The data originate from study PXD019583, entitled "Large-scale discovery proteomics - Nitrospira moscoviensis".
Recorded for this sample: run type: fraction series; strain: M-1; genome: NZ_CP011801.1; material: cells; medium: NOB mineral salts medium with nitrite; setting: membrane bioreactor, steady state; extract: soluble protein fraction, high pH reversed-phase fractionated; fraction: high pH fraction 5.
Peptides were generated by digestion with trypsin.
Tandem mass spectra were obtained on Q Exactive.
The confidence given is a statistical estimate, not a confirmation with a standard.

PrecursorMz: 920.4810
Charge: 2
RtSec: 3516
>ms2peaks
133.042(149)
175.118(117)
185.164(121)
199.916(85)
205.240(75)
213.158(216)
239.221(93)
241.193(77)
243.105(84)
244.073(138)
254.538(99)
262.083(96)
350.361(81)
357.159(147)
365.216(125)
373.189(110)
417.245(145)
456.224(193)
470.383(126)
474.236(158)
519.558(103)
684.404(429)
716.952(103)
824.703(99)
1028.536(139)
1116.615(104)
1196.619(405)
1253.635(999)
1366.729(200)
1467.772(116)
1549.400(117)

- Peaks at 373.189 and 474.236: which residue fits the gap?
  The distance between the peaks is 101.047, which fits the residue mass of threonine (T), 101.048.

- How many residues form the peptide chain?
  Residues: 17.

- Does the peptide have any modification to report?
  Yep: carbamidomethylation on C3.

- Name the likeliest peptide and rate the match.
  IVC[Carbamidomethyl]TIGPASQEPAVLER
ID confidence: high, 99%
Next best: -

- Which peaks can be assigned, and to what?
  133.042 [imm(C(cam))] | 175.118 [y1] | 185.164 [a2] | 213.158 [b2] | 244.073 [int(C[Carbamidomethyl]T-H2O)] | 262.083 [int(C[Carbamidomethyl]T)] | 373.189 [b3] | 417.245 [y3] | 456.224 [b4-H2O] | 474.236 [b4] | 684.404 [y6] | 1028.536 [y9] | 1196.619 [y11] | 1366.729 [y13] | 1467.772 [y14]

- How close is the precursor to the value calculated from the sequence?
  The theoretical m/z is 920.4853, which gives an error of -4.7 ppm.

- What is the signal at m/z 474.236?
  Ion b4 is the peak at m/z 474.236: the first 4 residues (IVCT), charge 1+.

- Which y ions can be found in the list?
  y1, y3, y6, y9, y11, y13 and y14.